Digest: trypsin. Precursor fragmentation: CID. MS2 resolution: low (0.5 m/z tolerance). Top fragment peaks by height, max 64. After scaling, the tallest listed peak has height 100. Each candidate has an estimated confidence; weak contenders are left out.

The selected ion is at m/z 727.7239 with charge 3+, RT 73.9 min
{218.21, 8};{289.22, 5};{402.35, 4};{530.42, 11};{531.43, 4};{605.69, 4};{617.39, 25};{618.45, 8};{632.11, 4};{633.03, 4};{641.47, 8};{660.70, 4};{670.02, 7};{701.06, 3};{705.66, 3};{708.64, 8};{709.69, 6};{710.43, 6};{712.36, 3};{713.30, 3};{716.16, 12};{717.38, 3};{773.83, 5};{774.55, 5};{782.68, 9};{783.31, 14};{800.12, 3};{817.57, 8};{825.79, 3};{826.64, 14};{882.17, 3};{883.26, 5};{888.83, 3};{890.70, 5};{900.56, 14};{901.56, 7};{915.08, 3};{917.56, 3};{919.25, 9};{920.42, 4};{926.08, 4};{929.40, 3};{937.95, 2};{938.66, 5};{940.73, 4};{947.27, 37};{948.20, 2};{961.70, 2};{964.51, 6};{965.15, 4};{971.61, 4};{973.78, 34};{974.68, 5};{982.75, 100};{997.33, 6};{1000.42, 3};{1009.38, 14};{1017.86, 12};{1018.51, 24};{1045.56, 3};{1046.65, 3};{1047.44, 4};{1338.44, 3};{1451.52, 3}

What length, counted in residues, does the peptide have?
The peptide is 21 residues long.

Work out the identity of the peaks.
y2 218.21; y3 289.22; y4 402.35; y5 530.42; y6 617.39; y9 900.56; y10 971.61; y15^2 782.68; y17^2 883.26; y18^2 940.73; b10 1047.44; b12^2 641.47; b13^2 670.02; b15^2 783.31; b18^2 947.27; b19^2 982.75; b20^2 1018.51; b19-H2O^2 973.78; b20-H2O^2 1009.38; y5 13C 531.43

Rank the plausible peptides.
STLDNSTTVQYAGLISQLAAK
Estimated probability: 90%